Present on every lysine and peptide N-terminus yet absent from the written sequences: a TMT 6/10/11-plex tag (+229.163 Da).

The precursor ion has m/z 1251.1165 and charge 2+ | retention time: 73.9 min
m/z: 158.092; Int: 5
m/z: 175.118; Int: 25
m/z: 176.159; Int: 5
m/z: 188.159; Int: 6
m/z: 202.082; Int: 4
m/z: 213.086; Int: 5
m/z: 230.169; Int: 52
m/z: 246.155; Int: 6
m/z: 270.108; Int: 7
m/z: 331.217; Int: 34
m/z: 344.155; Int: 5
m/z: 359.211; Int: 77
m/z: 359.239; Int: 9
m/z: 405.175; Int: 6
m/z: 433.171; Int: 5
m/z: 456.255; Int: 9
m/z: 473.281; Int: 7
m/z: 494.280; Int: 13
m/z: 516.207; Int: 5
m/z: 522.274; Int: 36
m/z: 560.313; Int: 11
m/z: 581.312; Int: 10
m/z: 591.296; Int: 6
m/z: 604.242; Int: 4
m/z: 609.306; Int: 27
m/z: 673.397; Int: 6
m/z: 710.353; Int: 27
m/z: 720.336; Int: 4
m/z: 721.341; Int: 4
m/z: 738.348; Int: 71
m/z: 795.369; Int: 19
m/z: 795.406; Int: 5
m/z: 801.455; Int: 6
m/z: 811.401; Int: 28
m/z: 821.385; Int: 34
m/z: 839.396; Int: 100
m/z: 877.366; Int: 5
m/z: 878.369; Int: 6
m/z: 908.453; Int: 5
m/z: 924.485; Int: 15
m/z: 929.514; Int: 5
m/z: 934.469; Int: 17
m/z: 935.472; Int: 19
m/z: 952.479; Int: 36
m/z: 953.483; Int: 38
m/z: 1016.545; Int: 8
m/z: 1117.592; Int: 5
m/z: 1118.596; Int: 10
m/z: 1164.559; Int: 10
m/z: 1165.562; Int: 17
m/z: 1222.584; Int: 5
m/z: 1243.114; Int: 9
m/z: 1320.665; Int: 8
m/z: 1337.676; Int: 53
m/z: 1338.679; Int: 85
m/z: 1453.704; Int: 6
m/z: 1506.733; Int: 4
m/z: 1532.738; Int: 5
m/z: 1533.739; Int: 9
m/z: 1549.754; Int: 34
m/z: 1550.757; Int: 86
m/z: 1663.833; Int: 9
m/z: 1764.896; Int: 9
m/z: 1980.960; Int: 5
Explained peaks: y1-NH3 = 158.092 | y1 = 175.118 | internal SN = 202.082 | internal PD = 213.086 | whole tag = 230.169 | y2 = 246.155 | internal PDG = 270.108 | a1 = 331.217 | internal SQQ = 344.155 | b1 = 359.211 | y3 = 359.239 | internal PDGY = 433.171 | y4-NH3 = 456.255 | y4 = 473.281 | a2 = 494.280 | b2 = 522.274 | y5 = 560.313 | a3 = 581.312 | b3-H2O = 591.296 | b3 = 609.306 | y6 = 673.397 | a4 = 710.353 | b4-H2O = 720.336 | b4 = 738.348 | y7 = 801.455 | a5 = 811.401 | b5-H2O = 821.385 | b5 = 839.396 | a6 = 924.485 | y8 = 929.514 | b6-H2O = 934.469 | b6-H2O 13C = 935.472 | b6 = 952.479 | b6 13C = 953.483 | y9 = 1016.545 | y10 = 1117.592 | b8 = 1164.559 | y12 = 1337.676 | y12 13C = 1338.679 | y14-NH3 = 1532.738 | y14 = 1549.754
Putative IDs:
- EYSETIPDGYTSQQLSNLAR (confidence 99%)
Calculated monoisotopic mass: 2500.2285 Da; Error: -4.0 ppm; Backbone bonds with an ion: 17 of 19; From protein: omega-amidase (Dmel\CG8132, Q9VHE4); Taxon: Drosophila melanogaster; Observed mass: 2500.218 Da; Residues the ladder does not order: P7-D8, G9-Y10

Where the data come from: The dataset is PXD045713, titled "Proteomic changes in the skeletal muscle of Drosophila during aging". This sample is of Drosophila melanogaster origin. Recorded for this sample: run type: fraction series; strain: w1118; material: thorax (skeletal muscle), male; mixed conditions: age 1 week and 8 weeks; fraction: 5. Proteolysis was carried out with trypsin. The mass spectrometer used was Orbitrap Fusion, with HCD as the fragmentation method.